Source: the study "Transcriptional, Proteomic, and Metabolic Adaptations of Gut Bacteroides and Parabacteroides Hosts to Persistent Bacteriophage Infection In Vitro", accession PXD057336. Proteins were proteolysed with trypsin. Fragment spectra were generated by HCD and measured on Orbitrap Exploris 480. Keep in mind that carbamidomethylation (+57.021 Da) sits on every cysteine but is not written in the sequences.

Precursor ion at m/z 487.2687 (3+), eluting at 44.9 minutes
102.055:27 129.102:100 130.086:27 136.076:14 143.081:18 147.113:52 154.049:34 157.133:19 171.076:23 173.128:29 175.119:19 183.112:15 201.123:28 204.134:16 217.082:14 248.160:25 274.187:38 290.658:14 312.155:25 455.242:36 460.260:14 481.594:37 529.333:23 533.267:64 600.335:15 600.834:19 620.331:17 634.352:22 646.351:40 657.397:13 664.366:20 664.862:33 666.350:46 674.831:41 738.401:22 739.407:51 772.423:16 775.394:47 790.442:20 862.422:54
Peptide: KGELRPM[+15.9949]VDLTGK
Estimated probability: 90%
Could also be: none found
Modifications: oxidation on M7
Chemical formula: C62H110N18O20S
Theoretical neutral mass: 1458.7864 Da
Mass error: -1.5 ppm
Explained intensity: 33%
Matched peaks: 102.055 imm(E), 129.102 y1-H2O, 130.086 y1-NH3, 147.113 y1, 201.123 y4-NH3²⁺, 204.134 y2, 481.594 p-NH3³⁺, 620.331 b11-NH3²⁺, 634.352 y12-CH4SO²⁺, 664.366 b6-NH3, 666.350 y12²⁺